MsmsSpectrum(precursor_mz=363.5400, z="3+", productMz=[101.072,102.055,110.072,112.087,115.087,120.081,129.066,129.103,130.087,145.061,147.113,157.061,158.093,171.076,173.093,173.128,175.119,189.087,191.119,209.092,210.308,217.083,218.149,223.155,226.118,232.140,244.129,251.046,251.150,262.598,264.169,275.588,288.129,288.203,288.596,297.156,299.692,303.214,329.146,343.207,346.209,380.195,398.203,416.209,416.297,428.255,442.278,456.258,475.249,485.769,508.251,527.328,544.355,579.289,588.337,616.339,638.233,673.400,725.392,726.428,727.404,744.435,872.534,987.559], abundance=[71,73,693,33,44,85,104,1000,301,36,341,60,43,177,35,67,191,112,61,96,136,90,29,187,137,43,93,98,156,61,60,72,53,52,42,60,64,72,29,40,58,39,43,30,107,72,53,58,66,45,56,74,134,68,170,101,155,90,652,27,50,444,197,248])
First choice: TDKAEQLRK - 99%
Modified residues: none | Theoretical neutral mass: 1087.5986 Da | Intensity explained: 46% | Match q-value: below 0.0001 | Taxon: Bacillus subtilis | Observed mass: 1087.598 Da | Stretches of unproven order: none
Annotated peaks: y1 147.113 | y2 303.214 | y3 416.297 | y4 544.355 | y5 673.400 | y6 744.435 | y7 872.534 | y8 987.559 | b2 217.083 | b3^2+ 173.093 | b4 416.209 | y1-18 129.103 | y1-17 130.087 | y4-17 527.328 | y4-17^2+ 264.169 | y6-18 726.428 | y6-17 727.404 | y7-17^2+ 428.255 | y8-17^2+ 485.769 | b4-18 398.203 | a2 189.087 | internal-AEQ 329.146 | imm Q 101.072 | imm E 102.055 | imm R-17 112.087

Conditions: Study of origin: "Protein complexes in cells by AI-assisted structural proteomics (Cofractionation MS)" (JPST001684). organism=Bacillus subtilis subsp. subtilis str. 168. Sample conditions: strain: 168. Protein digestion was performed with trypsin. These spectra were measured on Q Exactive.